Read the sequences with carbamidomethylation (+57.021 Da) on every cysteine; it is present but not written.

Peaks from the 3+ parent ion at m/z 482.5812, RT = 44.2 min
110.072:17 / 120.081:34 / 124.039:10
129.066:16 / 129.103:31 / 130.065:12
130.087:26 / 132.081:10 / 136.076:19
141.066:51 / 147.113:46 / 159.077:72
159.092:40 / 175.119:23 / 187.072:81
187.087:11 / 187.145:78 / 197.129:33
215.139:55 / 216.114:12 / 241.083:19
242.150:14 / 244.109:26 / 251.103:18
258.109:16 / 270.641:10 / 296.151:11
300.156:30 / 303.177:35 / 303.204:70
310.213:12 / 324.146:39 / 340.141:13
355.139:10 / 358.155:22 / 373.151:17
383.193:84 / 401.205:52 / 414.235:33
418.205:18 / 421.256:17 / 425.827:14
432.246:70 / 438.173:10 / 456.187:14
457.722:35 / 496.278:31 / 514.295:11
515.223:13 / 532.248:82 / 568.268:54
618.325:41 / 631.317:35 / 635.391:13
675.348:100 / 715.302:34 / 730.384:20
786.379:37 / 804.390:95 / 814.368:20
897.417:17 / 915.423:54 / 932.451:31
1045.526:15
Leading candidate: GEITIQEGWEGVK
Chance of being right: 99%
Modifications: none; Chemical formula: C64H100N16O22; Theoretical neutral mass: 1444.7198 Da; Precursor mass error: +1.4 ppm; Matched intensity: 64%; Bonds covered: 10 of 12; Source protein: Ras-related protein Rab-39B (RAB39B, Q96DA2); Position in protein: 178-190; Organism: Homo sapiens; Measured neutral mass: 1444.722 Da
Peak assignments: y1 +K 147.113, y3 +GV 303.204, y4 +E 432.246, y5 +W 618.325, y6 +G 675.348, y7 +E 804.390, y8 +Q 932.451, y9 +I 1045.526, b2 +GE 187.072, b3 +I 300.156, b4 +T 401.205, y1-H2O 129.103, y1-NH3 130.087, y4-H2O 414.235, y7-H2O 786.379, y8-NH3 915.423, y8-H2O++ 457.722, b4-H2O 383.193, b5-H2O 496.278, a2 159.077, IT-CO internal 187.145, IT-H2O internal 197.129, IT internal 215.139, GW-CO internal 216.114, IQ internal 242.150, GW internal 244.109, QE internal 258.109, EGW-H2O internal 355.139, EGW internal 373.151, immonium W 159.092

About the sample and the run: Material from Homo sapiens was analysed. Digestion was done with trypsin. Dissociation method: HCD.